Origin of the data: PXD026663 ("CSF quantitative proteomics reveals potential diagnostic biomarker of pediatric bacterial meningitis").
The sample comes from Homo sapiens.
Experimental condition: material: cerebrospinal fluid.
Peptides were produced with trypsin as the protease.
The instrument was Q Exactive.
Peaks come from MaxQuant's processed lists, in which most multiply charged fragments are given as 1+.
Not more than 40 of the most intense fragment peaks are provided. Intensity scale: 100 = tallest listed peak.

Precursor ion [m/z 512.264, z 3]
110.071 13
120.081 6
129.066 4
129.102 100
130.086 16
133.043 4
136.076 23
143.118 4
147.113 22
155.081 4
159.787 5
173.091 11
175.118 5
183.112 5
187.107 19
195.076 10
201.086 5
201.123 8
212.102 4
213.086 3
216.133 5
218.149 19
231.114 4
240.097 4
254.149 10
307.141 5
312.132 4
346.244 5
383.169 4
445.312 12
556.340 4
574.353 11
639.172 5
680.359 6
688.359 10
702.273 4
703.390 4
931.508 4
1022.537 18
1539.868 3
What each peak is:
y(1)+ +K: 147.113
y(2)+ +A: 218.149
y(3)+ +K: 346.244
y(4)+ +V: 445.312
y(5)+ +E: 574.353
y(6)+ +E: 703.390
y(8)+ +DL: 931.508
y(1)-H2O+: 129.102
y(1)-NH3+: 130.086
y(2)-NH3+: 201.123
y(5)-H2O+: 556.340
b(2)-H2O+: 240.097
b(6)-NH3+: 702.273
Proposed peptide: QEMSKDLEEVKAK (99%)
PTMs: none
Elemental formula: C64H111N17O24S
Calculated monoisotopic mass: 1533.7709 Da
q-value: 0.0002
Protein: Apolipoprotein A-I (APOA1, P02647)
Position in protein: 108-120
Precursor neutral mass: 1533.770 Da